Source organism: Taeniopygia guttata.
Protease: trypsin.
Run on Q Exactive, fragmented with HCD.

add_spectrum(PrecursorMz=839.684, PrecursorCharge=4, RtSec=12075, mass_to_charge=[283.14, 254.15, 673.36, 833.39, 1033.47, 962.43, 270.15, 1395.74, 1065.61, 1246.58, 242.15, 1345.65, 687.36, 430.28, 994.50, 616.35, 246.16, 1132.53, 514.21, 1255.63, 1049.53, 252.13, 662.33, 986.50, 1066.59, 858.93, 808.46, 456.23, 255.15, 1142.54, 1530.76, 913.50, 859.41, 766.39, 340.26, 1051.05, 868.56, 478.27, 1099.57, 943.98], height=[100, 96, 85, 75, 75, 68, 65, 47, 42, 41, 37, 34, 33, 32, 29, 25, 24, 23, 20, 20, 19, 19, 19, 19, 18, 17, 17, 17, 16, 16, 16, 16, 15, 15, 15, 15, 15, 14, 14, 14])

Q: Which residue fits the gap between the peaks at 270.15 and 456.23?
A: That is a gap of 186.08, so it matches tryptophan (W) (residue mass 186.08).

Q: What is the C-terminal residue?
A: Arginine, R.

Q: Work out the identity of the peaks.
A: 242.15 (a2); 246.16 (y2); 252.13 (b2-H2O); 270.15 (b2); 430.28 (y4); 456.23 (b3); 616.35 (y6); 673.36 (y7); 833.39 (y8); 858.93 (y16++); 943.98 (y18++); 962.43 (y9); 994.50 (y19++); 1033.47 (y10); 1051.05 (y20++); 1132.53 (y11); 1142.54 (b9); 1246.58 (y12); 1255.63 (b10); 1345.65 (y13); 1530.76 (y15)

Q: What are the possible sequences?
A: [+42.0106]-VQWTAEEKQLITGLWGKVNVAEC[+57.0215]GGEALAR [almost certain]

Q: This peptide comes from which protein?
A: Hemoglobin subunit beta (LOC100222646, A0A674HT86), residues 161 to 190; it is shared, with other genes numbering 2.